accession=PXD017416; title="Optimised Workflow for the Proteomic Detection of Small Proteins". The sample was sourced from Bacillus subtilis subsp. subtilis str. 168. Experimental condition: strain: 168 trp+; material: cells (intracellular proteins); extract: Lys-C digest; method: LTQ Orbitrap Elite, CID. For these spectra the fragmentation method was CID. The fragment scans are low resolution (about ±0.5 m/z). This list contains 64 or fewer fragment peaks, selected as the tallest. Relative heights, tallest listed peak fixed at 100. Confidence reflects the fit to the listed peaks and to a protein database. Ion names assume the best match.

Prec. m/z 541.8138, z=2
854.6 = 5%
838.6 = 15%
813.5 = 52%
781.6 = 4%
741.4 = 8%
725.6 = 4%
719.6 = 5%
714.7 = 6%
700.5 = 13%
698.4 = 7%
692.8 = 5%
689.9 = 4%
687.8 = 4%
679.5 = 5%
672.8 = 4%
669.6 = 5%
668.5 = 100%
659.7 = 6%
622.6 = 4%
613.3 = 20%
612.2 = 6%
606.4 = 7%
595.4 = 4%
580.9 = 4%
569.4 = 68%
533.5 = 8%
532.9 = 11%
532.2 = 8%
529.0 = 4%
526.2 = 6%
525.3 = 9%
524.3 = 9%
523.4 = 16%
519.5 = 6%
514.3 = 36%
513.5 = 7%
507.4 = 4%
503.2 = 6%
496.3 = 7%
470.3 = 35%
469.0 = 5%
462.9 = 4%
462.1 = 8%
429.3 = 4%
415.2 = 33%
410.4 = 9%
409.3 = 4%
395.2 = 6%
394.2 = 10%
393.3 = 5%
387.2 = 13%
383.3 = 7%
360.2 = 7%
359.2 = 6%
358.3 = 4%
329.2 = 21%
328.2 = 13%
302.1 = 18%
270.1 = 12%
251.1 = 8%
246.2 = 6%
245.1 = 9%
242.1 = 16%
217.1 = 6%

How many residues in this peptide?
Residue count: 10.

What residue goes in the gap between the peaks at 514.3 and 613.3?
Here the gap is 99.0, a match for valine (V) with its residue mass of 99.1.

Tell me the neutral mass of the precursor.
1081.613 Da, where the mass equals 2 times (m/z − 1.00728).

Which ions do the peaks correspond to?
mz,ion
470.3,y4+
569.4,y5+ +V
668.5,y6+ +V
781.6,y7+ +L
838.6,y8+ +G
245.1,b2+ +DE
302.1,b3+ +G
415.2,b4+ +L
514.3,b5+ +V
613.3,b6+ +V
496.3,b5-H2O+
595.4,b6-H2O+
217.1,a2+
387.2,a4+
532.9,p-H2O++
669.6,y6+ isotope

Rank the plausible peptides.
{"DEGLVVPVVR": "almost certain"}

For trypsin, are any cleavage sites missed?
No.

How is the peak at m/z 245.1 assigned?
At m/z 245.1 the ion is b2+, which denotes the first 2 residues (DE), charge 1+.

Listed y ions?
y4, y5, y6, y7 and y8.

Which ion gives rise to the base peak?
m/z 668.5 is y6+: the last 6 residues (VVPVVR), charge 1+.